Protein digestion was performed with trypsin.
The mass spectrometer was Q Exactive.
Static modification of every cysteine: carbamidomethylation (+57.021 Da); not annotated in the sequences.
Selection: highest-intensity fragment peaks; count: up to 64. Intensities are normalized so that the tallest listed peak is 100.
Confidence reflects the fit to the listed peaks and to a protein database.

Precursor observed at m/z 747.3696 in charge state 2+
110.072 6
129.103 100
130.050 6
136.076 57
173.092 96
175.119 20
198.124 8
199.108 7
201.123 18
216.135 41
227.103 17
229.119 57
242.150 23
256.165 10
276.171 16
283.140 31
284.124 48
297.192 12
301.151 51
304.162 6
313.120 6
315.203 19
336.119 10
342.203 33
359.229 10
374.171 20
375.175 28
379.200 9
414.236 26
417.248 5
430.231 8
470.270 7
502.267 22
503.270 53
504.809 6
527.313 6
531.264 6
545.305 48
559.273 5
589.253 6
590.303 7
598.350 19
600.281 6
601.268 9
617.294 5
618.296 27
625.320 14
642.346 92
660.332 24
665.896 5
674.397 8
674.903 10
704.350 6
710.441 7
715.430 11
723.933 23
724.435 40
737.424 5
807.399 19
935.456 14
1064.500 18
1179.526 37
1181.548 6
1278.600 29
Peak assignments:
| m/z | ion |
|---|---|
| 175.119 | y1 |
| 304.162 | y2 |
| 417.248 | y3 |
| 545.305 | y4 |
| 660.332 | y5 |
| 807.399 | y6 |
| 935.456 | y7 |
| 1064.500 | y8 |
| 1179.526 | y9 |
| 1278.600 | y10 |
| 216.135 | b2 |
| 315.203 | b3 |
| 430.231 | b4 |
| 559.273 | b5 |
| 198.124 | b2-H2O |
| 199.108 | b2-NH3 |
| 297.192 | b3-H2O |
First choice: SKVDEQFDQLER (99%)
Chemical formula: C63H100N18O24; Mass error: +5.9 ppm; Backbone bonds with an ion: 10 of 11; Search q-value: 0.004; Residues whose order the peaks leave open: S1-K2